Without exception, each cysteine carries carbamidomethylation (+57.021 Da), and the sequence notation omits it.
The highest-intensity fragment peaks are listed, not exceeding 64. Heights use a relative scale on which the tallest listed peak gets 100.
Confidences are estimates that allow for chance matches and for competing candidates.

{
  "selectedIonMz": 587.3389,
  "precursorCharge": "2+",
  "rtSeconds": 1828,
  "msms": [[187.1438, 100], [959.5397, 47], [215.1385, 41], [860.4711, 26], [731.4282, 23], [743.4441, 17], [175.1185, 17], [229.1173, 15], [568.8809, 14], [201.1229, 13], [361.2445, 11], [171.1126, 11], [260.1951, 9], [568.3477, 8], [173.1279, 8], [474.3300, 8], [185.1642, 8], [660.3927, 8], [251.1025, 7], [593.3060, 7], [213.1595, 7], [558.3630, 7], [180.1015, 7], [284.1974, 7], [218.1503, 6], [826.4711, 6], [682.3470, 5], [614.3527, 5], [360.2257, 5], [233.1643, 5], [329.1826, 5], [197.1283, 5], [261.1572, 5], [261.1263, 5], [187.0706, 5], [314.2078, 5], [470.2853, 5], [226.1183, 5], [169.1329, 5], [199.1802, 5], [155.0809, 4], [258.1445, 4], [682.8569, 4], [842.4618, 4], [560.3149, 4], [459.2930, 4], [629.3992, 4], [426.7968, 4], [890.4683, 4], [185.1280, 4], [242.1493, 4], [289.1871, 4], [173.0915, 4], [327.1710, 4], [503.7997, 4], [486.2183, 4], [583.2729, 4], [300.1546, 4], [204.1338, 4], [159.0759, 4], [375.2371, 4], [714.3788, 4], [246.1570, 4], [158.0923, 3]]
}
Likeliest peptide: GILM[Oxidation]NAVVAAAK
Estimated confidence: 0.90
PTMs: oxidation on M4
Formula: C51H92N14O15S
Calculated mass: 1172.6587 Da
Precursor mass error: +3.8 ppm
Matched intensity: 14%
Bonds covered: 9 of 11
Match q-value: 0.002
Labelled peaks:
- 171.11: b2
- 201.12: y2-NH3
- 218.15: y2
- 284.20: b3
- 289.19: y3
- 360.23: y4
- 459.29: y5
- 558.36: y6
- 629.40: y7
- 743.44: y8
- 890.47: y9

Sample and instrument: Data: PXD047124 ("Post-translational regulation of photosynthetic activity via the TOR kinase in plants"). The sample was taken from Nicotiana benthamiana. Enzyme used for proteolysis: trypsin. Instrument used: Q Exactive. Fragmentation used: HCD.